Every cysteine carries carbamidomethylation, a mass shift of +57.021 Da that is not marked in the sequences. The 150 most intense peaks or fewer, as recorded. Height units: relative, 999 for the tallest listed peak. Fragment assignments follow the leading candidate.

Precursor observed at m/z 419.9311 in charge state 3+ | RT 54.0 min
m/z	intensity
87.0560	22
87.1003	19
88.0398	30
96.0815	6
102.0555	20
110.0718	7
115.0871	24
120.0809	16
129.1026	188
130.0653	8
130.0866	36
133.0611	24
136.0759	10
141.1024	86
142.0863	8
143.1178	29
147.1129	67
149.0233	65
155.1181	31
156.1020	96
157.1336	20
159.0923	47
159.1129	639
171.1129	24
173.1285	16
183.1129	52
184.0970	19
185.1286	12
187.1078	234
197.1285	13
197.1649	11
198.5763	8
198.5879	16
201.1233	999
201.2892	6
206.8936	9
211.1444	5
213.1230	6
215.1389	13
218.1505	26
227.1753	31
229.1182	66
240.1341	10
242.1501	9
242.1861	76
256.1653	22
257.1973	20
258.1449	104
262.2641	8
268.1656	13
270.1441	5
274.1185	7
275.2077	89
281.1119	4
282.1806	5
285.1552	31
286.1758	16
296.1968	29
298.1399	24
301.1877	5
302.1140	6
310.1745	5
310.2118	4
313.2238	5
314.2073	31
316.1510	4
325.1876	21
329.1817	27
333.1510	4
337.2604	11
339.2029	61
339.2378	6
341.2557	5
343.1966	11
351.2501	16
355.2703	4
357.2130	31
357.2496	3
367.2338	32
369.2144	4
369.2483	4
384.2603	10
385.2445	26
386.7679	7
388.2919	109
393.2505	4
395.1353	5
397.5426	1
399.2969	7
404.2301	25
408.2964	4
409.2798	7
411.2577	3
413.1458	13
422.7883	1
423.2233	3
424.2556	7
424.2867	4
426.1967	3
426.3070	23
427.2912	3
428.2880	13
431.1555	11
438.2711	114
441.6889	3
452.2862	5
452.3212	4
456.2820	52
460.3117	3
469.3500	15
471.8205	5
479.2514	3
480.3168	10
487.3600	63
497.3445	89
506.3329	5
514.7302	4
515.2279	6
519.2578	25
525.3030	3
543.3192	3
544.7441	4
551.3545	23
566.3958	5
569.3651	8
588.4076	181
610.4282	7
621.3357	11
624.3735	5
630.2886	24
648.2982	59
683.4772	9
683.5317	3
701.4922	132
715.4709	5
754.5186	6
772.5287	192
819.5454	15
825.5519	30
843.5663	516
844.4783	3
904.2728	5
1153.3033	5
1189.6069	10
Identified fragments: a1 = 88.0398, y1-H2O = 129.1026, y1-NH3 = 130.0866, internal-VA-CO = 143.1178, y1 = 147.1129, internal-AL-CO = 157.1336, internal-SV-CO = 159.1129, internal-VA = 171.1129, internal-AL = 185.1286, internal-SV = 187.1078, internal-LT-H2O = 197.1285, a2 = 201.1233, internal-LT = 215.1389, b2 = 229.1182, internal-SVA-H2O = 240.1341, internal-VAA = 242.1501, internal-AAL = 256.1653, y2-H2O = 257.1973, internal-SVA = 258.1449, internal-ALT-H2O = 268.1656, y2 = 275.2077, internal-ALT = 286.1758, internal-LTV-H2O = 296.1968, b3-H2O = 298.1399, internal-LTV = 314.2073, b3 = 316.1510, internal-SVAA = 329.1817, internal-VLK = 341.2557, y6^2+ = 351.2501, internal-AALT = 357.2130, internal-ALTV = 385.2445, y7^2+ = 386.7679, y3 = 388.2919, internal-LTVL = 427.2912, y4-H2O = 469.3500, y9^2+ = 471.8205, y4 = 487.3600, y10-H2O^2+ = 506.3329, y5 = 588.4076, y6-H2O = 683.4772, y6 = 701.4922, y7-H2O = 754.5186, y7 = 772.5287, y8-H2O = 825.5519, y8 = 843.5663
Best hit: DISVAALTVLKK (confidence 0.99)
Chemical formula: C57H104N14O17
Calculated monoisotopic mass: 1256.7704 Da
Mass error: +0.9 ppm
Intensity explained: 71%
Source protein: glycerophosphodiester phosphodiesterase (glpQ, A0AAE6IW36)
Position in protein: 179-190
Precursor neutral mass: 1256.771 Da
Further peaks fit a co-eluting peptide: KLLAAIEDWAK, charge 3, m/z 419.91; its peaks: y2 = 218.1505, b2 = 242.1861, b3 = 355.2703, y3 = 404.2301, b4 = 426.3070, b5 = 497.3445, y4 = 519.2578, b6 = 610.4282, y5 = 648.2982

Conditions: The sample: organism: Treponema phagedenis; material: cell pellet. Digest: trypsin. Acquisition was done on Q Exactive.